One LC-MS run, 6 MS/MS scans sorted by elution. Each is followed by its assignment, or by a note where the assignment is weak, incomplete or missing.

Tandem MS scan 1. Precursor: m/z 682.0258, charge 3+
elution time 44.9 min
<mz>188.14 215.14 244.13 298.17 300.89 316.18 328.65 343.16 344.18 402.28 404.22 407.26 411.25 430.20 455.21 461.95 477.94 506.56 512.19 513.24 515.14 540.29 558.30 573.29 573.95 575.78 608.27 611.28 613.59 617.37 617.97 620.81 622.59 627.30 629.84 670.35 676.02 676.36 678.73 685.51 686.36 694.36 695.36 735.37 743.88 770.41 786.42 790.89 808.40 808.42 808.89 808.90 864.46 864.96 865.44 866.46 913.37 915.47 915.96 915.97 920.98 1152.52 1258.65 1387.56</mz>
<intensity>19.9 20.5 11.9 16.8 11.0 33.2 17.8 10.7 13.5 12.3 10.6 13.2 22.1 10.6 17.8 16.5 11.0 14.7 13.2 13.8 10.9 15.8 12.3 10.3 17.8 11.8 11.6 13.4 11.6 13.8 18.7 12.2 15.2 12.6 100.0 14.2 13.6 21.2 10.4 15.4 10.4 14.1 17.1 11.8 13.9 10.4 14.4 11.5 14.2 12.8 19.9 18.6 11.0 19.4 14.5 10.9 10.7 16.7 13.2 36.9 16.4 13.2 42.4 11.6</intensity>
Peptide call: TITLEVEPSDTIE[+57.0215]NVKAK
How sure: unlikely, 15%
Lower-ranked matches: TITLEVEPSD[+57.0215]TIENVKAK - unlikely, 10%; TITLEVEPSDTIENVK[+57.0215]AK - unlikely, 10%
Positional isomers that this scan does not fully resolve.
Fragment matches for the first candidate: {"215.14": "b2", "298.17": "b3-H2O", "316.18": "b3", "344.18": "internal TLE", "411.25": "b4-H2O", "455.21": "internal EVEP", "540.29": "b5-H2O", "558.30": "b5", "620.81": "y11-H2O²⁺", "629.84": "y11²⁺", "676.02": "prec-H2O³⁺", "676.36": "prec-NH3³⁺", "694.36": "y12²⁺", "735.37": "y13-NH3²⁺", "743.88": "y13²⁺", "786.42": "b7", "808.42": "y14²⁺", "864.96": "y15²⁺", "865.44": "b8-H2O", "915.47": "y16²⁺", "1258.65": "y11"}

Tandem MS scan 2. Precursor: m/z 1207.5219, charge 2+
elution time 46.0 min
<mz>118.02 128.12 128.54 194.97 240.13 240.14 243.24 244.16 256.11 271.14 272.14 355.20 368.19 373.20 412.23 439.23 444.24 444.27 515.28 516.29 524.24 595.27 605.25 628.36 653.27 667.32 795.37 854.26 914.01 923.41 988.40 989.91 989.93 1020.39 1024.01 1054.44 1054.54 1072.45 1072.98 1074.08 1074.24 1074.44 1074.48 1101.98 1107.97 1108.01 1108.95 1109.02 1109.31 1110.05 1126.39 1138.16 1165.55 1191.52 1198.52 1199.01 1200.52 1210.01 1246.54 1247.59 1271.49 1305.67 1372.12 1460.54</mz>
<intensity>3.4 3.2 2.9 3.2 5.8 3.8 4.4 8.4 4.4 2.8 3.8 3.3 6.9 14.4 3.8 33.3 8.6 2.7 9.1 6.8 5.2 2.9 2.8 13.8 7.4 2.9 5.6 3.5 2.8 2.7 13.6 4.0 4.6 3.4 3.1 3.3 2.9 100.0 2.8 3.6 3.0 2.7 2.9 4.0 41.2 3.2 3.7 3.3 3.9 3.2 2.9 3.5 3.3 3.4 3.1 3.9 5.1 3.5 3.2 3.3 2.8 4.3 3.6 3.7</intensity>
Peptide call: [+57.0215]-AAAPAPEEEMDEC[+57.0215]EQALAAEPK
How sure: likely, 70%
Lower-ranked matches: -
Fragment matches: {"244.16": "y2", "271.14": "b3", "355.20": "y3-H2O", "368.19": "b4", "373.20": "y3", "439.23": "b5", "444.24": "y4", "515.28": "y5", "628.36": "y6", "653.27": "internal PAPEEE", "923.41": "b9", "988.40": "y17²⁺", "1054.44": "b10", "1072.45": "y19²⁺", "1107.97": "y20²⁺", "1198.52": "prec-H2O²⁺", "1199.01": "prec-NH3²⁺"}

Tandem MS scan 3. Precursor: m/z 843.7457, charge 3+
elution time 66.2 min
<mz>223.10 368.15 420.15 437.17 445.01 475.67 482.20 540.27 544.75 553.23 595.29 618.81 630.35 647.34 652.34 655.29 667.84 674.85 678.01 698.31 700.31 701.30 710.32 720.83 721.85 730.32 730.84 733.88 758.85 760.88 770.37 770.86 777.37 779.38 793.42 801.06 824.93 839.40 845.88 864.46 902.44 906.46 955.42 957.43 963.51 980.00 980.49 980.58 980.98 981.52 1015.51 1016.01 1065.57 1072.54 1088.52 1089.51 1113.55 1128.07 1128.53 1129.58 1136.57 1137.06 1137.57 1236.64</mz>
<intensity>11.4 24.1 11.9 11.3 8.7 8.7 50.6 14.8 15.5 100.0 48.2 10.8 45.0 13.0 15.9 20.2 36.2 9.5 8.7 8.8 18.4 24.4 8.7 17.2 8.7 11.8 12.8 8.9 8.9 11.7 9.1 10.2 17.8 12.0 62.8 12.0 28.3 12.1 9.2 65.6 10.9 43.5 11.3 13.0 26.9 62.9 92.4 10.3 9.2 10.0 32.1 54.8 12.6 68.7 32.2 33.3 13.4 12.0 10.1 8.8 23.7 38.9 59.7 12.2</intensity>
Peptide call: EQQNAFYE[+57.0215]ILHLPNLTEEQR
How sure: unlikely, 15%
Lower-ranked matches: EQQNAFYEILH[+57.0215]LPNLTEEQR - unlikely, 15%
Positional isomers that this scan does not fully resolve.
Fragment matches for the first candidate: {"368.15": "b3-H2O", "482.20": "b4-H2O", "553.23": "b5-H2O", "618.81": "y10²⁺", "700.31": "b6-H2O", "701.30": "b6-NH3", "824.93": "y13²⁺", "906.46": "y14²⁺", "980.00": "y15²⁺", "1015.51": "y16²⁺", "1016.01": "y16²⁺ iso1", "1072.54": "y17²⁺", "1128.07": "y18-NH3²⁺", "1136.57": "y18²⁺", "1236.64": "y10"}

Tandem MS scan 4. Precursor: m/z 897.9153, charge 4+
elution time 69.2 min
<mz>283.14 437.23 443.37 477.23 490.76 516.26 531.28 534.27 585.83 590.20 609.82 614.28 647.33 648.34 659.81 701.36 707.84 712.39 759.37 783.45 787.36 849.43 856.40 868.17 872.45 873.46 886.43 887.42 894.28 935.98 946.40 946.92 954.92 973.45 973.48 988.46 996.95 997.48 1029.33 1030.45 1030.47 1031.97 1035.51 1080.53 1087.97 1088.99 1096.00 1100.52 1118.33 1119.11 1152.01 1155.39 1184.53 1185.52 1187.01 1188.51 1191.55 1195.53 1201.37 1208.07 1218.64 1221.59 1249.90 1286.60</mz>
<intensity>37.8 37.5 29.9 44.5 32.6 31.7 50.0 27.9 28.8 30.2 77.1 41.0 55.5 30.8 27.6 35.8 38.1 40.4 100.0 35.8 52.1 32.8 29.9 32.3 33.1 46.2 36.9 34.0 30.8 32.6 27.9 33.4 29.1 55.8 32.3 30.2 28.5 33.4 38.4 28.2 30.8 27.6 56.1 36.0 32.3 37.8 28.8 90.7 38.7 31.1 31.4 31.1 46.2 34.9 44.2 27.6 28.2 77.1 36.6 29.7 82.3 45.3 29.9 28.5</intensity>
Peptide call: TPEVTC[+57.0215]VVVDVSQDDPEVQFTWYINNEQVR plus a sodium ion in place of a proton (+21.982 Da), site not determined
How sure: possible, 40%
Lower-ranked matches: -
Fragment matches: {"531.28": "y4", "759.37": "y6", "787.36": "b7", "872.45": "y7", "886.43": "b8", "1030.47": "y16²⁺", "1035.51": "y8", "1087.97": "y17²⁺", "1100.52": "b10", "1152.01": "y18²⁺", "1187.01": "y19-NH3²⁺", "1195.53": "y19²⁺", "1221.59": "y9", "1286.60": "b12"}

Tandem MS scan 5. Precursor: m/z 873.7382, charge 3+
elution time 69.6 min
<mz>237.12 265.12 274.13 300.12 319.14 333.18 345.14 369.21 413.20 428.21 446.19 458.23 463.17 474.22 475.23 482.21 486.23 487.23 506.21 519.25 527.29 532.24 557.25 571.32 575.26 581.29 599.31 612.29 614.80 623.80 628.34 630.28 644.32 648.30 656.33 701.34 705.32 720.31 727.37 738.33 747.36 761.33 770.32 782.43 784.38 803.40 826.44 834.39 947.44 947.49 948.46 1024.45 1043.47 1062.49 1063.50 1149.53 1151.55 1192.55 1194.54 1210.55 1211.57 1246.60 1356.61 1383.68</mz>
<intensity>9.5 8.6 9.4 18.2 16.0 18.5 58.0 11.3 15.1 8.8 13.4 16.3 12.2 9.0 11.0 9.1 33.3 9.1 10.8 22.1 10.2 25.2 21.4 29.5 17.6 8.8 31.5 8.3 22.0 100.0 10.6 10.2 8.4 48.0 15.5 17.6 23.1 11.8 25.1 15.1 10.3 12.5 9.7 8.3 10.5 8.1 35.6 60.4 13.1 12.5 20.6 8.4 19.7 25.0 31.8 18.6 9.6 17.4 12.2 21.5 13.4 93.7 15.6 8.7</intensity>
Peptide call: SVSLTC[+57.0215]MINGFYPSDISVEWE[+57.0215]K
How sure: likely, 70%
Lower-ranked matches: -
Fragment matches: {"274.13": "b3", "300.12": "internal PSD", "319.14": "internal NGF", "333.18": "y2", "369.21": "b4-H2O", "413.20": "internal PSDI", "463.17": "internal YPSD", "506.21": "internal LTC[+57.0215]M", "519.25": "y3", "575.26": "y9²⁺", "614.80": "y10-H2O²⁺", "623.80": "y10²⁺", "630.28": "b6-H2O", "648.30": "b6", "705.32": "y11²⁺", "747.36": "y5", "761.33": "b7-H2O", "834.39": "y6", "1062.49": "y8", "1063.50": "b10", "1149.53": "y9", "1192.55": "b11-H2O", "1210.55": "b11", "1246.60": "y10"}

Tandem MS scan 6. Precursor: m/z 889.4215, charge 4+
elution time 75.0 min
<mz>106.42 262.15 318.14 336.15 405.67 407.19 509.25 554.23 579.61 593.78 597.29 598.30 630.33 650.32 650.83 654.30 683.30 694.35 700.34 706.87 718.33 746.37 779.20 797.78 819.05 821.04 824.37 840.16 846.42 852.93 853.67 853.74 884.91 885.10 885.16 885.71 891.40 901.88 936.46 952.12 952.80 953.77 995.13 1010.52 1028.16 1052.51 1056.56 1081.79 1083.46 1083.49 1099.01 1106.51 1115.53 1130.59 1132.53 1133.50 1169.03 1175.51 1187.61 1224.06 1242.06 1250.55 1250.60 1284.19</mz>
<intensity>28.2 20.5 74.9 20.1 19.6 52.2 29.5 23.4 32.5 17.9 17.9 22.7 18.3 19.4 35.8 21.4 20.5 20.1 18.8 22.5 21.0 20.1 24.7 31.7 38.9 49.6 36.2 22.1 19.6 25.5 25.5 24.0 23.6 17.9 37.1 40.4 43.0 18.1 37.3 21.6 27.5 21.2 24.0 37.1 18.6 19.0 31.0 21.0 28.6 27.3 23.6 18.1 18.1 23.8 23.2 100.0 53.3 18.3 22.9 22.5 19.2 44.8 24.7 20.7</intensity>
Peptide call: unknown

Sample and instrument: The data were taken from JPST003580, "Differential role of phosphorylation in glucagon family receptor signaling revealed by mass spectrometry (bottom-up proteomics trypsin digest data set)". Sample source (organism): Homo sapiens. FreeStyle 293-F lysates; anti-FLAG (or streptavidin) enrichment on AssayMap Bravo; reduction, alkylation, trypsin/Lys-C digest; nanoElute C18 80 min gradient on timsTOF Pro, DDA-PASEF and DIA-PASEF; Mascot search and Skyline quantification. Conditions of this sample: strain: FreeStyle 293-F; material: cells; treatment: vehicle (DMSO); time: 10 min. The digesting enzyme was trypsin.